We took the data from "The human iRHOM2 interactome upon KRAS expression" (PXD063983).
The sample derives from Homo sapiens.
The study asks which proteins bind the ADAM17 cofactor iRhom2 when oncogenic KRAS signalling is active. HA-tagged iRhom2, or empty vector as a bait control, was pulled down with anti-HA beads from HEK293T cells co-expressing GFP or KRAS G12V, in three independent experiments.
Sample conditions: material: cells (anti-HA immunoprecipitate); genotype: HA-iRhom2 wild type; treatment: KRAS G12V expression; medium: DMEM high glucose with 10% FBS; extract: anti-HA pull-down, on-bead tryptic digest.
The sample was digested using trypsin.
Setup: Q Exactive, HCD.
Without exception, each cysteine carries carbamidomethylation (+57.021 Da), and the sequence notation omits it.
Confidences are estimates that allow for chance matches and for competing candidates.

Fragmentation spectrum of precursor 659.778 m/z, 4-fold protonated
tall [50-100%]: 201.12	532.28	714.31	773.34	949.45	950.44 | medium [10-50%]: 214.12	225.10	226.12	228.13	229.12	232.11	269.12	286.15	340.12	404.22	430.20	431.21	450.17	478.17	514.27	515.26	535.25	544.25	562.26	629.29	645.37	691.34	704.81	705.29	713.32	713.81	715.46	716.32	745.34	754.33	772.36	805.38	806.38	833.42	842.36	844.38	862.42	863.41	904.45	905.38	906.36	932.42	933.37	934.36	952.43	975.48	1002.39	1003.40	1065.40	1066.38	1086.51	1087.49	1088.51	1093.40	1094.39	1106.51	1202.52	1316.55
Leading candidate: DLERDSGCCVQN(deam)DHSGCIQTQR
Reliability: uncertain, 55%
Other possibilities: DLERDSGCCVQ(deam)NDHSGCIQTQR (outside chance, 15%); another sequence or form (outside chance, 30%)
Precursor neutral mass: 2635.083 Da
Fragment ions for the first candidate:
ion	m/z
a2	201.12
b7	773.34
y8	949.45
y4	532.28
y12-NH3^2	714.31
y12-H2O^2	713.81
y3	404.22
y7	862.42
b8	933.37
b2	229.12
int(HS)	225.10
a8	905.38
b6	716.32
b9	1093.40
y9-NH3^2	535.25
y9	1086.51
b5	629.29
y5	645.37
b4	514.27
y2-NH3	286.15
int(DHS)	340.12
y13^2	772.36
y8-NH3	932.42
y11	1316.55
int(VQ)	228.13
y4-NH3	515.26